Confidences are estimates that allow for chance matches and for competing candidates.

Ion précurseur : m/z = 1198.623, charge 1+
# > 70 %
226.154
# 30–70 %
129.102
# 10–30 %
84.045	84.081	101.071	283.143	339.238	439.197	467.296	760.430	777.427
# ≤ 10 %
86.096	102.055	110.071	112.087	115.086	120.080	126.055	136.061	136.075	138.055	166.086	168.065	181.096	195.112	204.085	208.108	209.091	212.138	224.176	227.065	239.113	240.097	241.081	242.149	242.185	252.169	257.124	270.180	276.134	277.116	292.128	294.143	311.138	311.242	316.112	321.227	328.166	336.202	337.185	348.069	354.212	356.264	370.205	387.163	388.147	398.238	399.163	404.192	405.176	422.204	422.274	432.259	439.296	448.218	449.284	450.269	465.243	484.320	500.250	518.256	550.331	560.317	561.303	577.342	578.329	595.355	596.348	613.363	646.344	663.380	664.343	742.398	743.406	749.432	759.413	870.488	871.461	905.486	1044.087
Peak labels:
mz,ion
84.045,imm(Q-NH3)
84.081,imm(K-NH3)
86.096,imm(L/I)
101.071,imm(Q)
120.080,imm(F)
136.075,imm(Y)
166.086,y1
276.134,y2-H2O
283.143,a2
294.143,y2
311.138,b2
339.238,internal-PKI
354.212,internal-QPK
370.205,internal-IQQ
404.192,y3-H2O
422.204,y3
439.197,b3
467.296,internal-QPKI
518.256,y4-NH3
595.355,internal-PKIQQ
663.380,y5
664.343,b5
743.406,y6-NH3
749.432,a6
759.413,b6-H2O
760.430,y6
777.427,b6
871.461,y7-NH3
905.486,b7
Best candidate: FYQPKIQQF
Est. probability: 99%
Elemental formula: C59H83N13O14; Theoretical neutral mass: 1197.6182 Da; Intensity explained: 44%; Bond coverage: 7 of 8; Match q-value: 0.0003; Organism: Homo sapiens; Order not fixed by the main ion series: F1-Y2

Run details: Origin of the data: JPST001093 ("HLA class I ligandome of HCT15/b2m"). Sample: Homo sapiens. No enzymatic digestion preceded the measurement of these peptides. Run on Q Exactive.